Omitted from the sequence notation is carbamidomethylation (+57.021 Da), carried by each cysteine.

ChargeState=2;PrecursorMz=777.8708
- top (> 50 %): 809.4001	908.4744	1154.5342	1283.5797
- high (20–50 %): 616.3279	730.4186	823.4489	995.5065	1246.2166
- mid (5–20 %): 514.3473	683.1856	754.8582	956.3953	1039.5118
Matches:
  SALEDMVMFNLER (90%)
Chemical formula: C66H107N17O22S2 | Calculated monoisotopic mass: 1553.7218 Da | Mass error: +3.4 ppm | Explained intensity: 60% | Neutral mass: 1553.727 Da | Order taken from the database: S1-L3, M8-R13
Assignments:
* 809.4001 = y6
* 908.4744 = y7
* 1039.5118 = y8
* 1154.5342 = y9
* 1283.5797 = y10

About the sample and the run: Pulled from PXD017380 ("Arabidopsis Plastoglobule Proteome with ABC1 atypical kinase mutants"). Derived from Arabidopsis thaliana. Recorded for this sample: strain: Col-0; time: 2.5 weeks growth; medium: soil, 16 hour photoperiod. Digestion of the proteins employed trypsin. Instrument for these spectra: Q Exactive.